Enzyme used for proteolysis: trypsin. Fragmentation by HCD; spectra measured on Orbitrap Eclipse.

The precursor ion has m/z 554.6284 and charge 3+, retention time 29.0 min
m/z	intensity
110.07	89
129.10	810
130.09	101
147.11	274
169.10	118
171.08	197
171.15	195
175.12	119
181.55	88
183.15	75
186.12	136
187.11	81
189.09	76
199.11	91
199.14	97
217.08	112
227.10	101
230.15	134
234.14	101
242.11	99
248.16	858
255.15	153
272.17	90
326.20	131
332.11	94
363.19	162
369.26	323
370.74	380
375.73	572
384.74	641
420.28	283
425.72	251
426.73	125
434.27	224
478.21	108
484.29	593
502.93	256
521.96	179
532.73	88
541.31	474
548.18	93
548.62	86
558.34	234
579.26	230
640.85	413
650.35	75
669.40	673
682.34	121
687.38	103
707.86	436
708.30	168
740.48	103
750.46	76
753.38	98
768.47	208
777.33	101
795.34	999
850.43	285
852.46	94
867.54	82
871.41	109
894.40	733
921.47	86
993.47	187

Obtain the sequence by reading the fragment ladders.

Neutral precursor mass: 1660.863 Da, from m/z 554.6284 at charge 3+.

y series, C-terminal residue first, counted from water plus a proton (19.018):
y1 147.11: +128.09 = K
y2 248.16: +101.05 = T
y3 363.19: +115.03 = D
y4 478.21: +115.02 = perhaps D
y5 579.26: +101.05 = T
y6 708.30: +129.04 = E
y7 795.34: +87.04 = S
y8 894.40: +99.06 = V
y9 993.47: +99.07 = V
End of the y ladder to MH+: 668.40 = a gap, left open

b ions in order from the N-terminus, measured from a proton (1.007):
b ion 369.26: +368.25 = a gap, left open
b ion 484.29: +115.03 = D
b ion 541.31: +57.02 = G
b ion 669.40: +128.09 = K
b ion 768.47: +99.07 = V
b ion 867.54: +99.07 = V

These singly charged ions give only part of the sequence: <gap 368.25>DGKVVSET<gap 115.02>DTK.

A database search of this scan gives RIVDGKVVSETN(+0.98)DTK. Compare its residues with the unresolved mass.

368.25: RIV, 368.254 by calculation
115.02: N(+0.98), 115.027 by calculation
Calculated mass 1660.863 Da; observed 1660.863 Da.

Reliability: 0.99
Matched peaks:
y1-H2O	129.10
y1-NH3	130.09
y1	147.11
int VS-H2O	169.10
int VV-CO	171.15
int GK	186.12
int VS	187.11
int SE-CO	189.09
int VV	199.14
int SE	217.08
y2-H2O	230.15
y2	248.16
b6-H2O(2+)	326.20
int TN(+0.98)D	332.11
y3	363.19
b3	369.26
b7-H2O(2+)	375.73
b7(2+)	384.74
b8(2+)	434.27
y4	478.21
b4	484.29
b5	541.31
parent-H2O(3+)	548.62
y5	579.26
b12(2+)	650.35
b6	669.40
b13(2+)	707.86
y6	708.30
a7	740.48
b7-H2O	750.46
b7	768.47
y7-H2O	777.33
y7	795.34
b8	867.54
y8	894.40
y9	993.47